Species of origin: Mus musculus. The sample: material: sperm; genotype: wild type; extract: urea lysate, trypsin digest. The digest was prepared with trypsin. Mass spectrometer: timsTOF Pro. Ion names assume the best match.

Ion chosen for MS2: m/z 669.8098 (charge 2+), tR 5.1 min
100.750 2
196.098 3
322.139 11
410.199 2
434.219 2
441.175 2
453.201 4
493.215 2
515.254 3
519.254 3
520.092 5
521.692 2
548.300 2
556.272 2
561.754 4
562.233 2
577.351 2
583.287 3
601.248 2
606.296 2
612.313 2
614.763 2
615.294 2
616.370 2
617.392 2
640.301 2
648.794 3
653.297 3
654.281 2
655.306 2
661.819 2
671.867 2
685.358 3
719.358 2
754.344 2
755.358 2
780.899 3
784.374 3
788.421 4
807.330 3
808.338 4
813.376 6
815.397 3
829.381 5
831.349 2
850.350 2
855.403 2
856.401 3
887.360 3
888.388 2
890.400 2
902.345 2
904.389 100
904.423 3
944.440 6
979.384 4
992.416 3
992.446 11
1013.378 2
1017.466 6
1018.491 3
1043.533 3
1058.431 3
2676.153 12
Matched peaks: y4 at 519.254 | y6 +C[Carbamidomethyl]Q at 807.330 | y7 +P at 904.389 | y8 +I at 1017.466 | b3 +SAY at 322.139 | y7-NH3 at 887.360 | y6 M+1 at 808.338
Match: SAYIPC[Carbamidomethyl]QTQDR, probability 0.50 or another sequence or form, probability 0.50
Neutral mass: 1337.605 Da